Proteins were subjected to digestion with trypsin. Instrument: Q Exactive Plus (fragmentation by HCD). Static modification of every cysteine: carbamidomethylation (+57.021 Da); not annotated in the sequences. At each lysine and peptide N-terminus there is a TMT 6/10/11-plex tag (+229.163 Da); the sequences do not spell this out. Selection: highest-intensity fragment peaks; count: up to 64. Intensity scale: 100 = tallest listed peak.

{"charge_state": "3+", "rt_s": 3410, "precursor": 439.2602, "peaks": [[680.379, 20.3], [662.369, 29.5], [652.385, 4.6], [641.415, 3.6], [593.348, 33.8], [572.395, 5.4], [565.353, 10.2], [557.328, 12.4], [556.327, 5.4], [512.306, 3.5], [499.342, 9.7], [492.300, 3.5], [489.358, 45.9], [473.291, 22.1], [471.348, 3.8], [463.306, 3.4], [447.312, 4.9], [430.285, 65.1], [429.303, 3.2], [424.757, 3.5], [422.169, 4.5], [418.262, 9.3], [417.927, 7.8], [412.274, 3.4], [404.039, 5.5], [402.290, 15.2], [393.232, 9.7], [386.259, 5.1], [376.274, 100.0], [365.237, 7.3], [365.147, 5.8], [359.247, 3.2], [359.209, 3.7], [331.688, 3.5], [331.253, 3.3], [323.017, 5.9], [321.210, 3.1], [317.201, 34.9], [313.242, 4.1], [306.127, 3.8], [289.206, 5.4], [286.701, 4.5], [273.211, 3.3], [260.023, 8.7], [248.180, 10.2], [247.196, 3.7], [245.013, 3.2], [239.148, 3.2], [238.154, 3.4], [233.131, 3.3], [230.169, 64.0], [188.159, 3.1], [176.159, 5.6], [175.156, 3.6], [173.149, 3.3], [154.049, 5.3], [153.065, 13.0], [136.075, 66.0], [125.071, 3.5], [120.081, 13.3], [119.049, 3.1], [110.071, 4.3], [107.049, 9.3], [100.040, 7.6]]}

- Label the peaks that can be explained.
  imm Y	136.075
cleaved tag	230.169
a1	289.206
b1	317.201
y1-NH3	359.247
y1	376.274
a2	402.290
b2-H2O	412.274
p-CH4SO^3+	417.927
p-CH4SO^3+ M+1	418.262
b2	430.285
y2-H2O	471.348
y2	489.358
a3	565.353
y3-CH4SO	572.395
b3	593.348
a4	652.385
b4-H2O	662.369
b4	680.379

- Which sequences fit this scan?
  SLYSM(ox)IK, probability 99%

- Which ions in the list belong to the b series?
  b1, b2, b3 and b4.

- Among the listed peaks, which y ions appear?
  y1 and y2.

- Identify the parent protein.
  Annexin A6 (Anxa6, P14824), residues 300 to 306; number of other genes with the same peptide: 2.